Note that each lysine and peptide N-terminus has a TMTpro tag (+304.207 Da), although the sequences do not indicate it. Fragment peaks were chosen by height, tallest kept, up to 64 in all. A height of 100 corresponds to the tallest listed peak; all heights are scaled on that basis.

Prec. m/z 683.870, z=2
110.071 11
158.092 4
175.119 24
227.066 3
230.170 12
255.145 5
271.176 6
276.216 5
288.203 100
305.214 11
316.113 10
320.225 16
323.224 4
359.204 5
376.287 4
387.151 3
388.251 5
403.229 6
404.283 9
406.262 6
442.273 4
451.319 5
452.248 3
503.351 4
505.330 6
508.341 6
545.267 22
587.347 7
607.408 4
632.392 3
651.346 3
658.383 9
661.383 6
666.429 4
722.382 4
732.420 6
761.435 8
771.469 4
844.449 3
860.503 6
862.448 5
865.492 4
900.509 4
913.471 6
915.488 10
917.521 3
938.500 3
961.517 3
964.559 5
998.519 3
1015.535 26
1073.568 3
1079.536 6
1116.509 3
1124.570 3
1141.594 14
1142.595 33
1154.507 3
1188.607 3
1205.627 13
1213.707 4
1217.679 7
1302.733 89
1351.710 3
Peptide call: M(ox)AQALEDLR
Est. probability: 99%
Formula: C51[13C]7H100N14[15N]2O19S; Calculated monoisotopic mass: 1365.7247 Da; Bond coverage: 7 of 8; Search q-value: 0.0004; Residues the ladder does not order: L5-E6
Assigned peaks: 158.092 (y1-NH3), 175.119 (y1), 271.176 (y2-NH3), 288.203 (y2), 305.214 (cleaved tag), 403.229 (y3), 452.248 (b1), 587.347 (b3-CH4SO), 651.346 (b3), 658.383 (b4-CH4SO), 722.382 (b4), 771.469 (b5-CH4SO), 844.449 (y7), 900.509 (b6-CH4SO), 915.488 (y8), 1015.535 (b7-CH4SO), 1079.536 (b7)

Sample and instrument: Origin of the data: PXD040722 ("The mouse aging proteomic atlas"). The material is from Mus musculus. Sample conditions: strain: C57BL/6J; genotype: wild type; mixed in run: ages 6, 15, 24 and 30 months. Digestion of the proteins employed trypsin. Mass spectrometer: Orbitrap Fusion Lumos.